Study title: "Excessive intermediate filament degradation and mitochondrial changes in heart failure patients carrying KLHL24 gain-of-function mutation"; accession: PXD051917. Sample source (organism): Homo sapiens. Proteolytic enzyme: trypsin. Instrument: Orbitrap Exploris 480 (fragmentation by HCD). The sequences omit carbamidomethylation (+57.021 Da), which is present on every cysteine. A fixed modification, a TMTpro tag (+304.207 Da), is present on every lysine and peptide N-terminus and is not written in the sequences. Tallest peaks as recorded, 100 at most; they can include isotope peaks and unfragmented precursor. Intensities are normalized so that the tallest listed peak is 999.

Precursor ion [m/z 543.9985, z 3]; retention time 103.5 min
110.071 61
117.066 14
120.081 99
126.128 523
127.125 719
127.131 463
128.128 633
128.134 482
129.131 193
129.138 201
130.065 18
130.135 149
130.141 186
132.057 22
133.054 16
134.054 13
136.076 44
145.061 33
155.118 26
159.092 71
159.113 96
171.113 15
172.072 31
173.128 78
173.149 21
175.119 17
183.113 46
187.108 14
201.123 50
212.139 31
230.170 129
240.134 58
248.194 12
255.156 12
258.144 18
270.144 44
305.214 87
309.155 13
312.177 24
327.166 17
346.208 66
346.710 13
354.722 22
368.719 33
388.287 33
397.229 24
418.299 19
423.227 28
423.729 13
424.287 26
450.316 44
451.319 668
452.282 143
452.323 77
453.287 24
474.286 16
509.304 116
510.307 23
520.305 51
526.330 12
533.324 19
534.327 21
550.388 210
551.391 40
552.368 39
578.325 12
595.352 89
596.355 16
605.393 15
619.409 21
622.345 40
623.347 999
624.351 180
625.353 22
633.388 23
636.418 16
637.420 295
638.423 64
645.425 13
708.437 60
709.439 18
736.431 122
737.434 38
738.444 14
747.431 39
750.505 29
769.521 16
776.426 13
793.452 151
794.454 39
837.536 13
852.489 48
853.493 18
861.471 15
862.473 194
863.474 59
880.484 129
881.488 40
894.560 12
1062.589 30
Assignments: 451.32 y1 +K; 550.39 y2 +V; 637.42 y3 +S; 750.51 y4 +L; 837.54 y5 +S; 894.56 y6 +G; 452.28 b1 +F; 509.30 b2 +G; 623.35 b3 +N; 736.43 b4 +I; 793.45 b5 +G; 880.48 b6 +S; 619.41 y3-H2O; 776.43 b5-NH3; 862.47 b6-H2O; 1062.59 b8-H2O; 424.29 a1; 595.35 a3; 708.44 a4; 852.49 a6; 117.07 int. GS-CO; 145.06 int. GS; 159.11 int. SV-CO; 171.11 int. IG; 172.07 int. GN; 173.13 int. SL-CO; 183.11 int. SL-H2O; 187.11 int. SV; 201.12 int. SL; 240.13 int. IGS-H2O; 258.14 int. IGS; 120.08 immonium F; 305.21 cleaved tag; 126.13 reporter ion; 127.13 reporter ion; 127.13 reporter ion; 128.13 reporter ion; 128.13 reporter ion; 129.13 reporter ion; 129.14 reporter ion; 130.14 reporter ion; 130.14 reporter ion; 452.32 y1 13C; 453.29 b1 13C; 510.31 b2 13C; 551.39 y2 13C; 596.36 a3 13C; 624.35 b3 13C; 625.35 b3 13C2; 638.42 y3 13C; 709.44 a4 13C; 737.43 b4 13C; 738.44 b4 13C2; 794.45 b5 13C; 853.49 a6 13C; 863.47 b6-H2O 13C; 881.49 b6 13C
Likeliest peptide: FGNIGSLSVK
Estimated confidence: very high
Formula: C62[13C]14H126N14[15N]4O20; Calculated monoisotopic mass: 1628.9747 Da; Error: -0.6 ppm; Matched intensity: 87%; Bonds covered: 9 of 9; From protein: Laminin subunit alpha-1 (LAMA1, P25391); Location: 2209-2218; Taxon: Homo sapiens; Order not fixed by the main ion series: none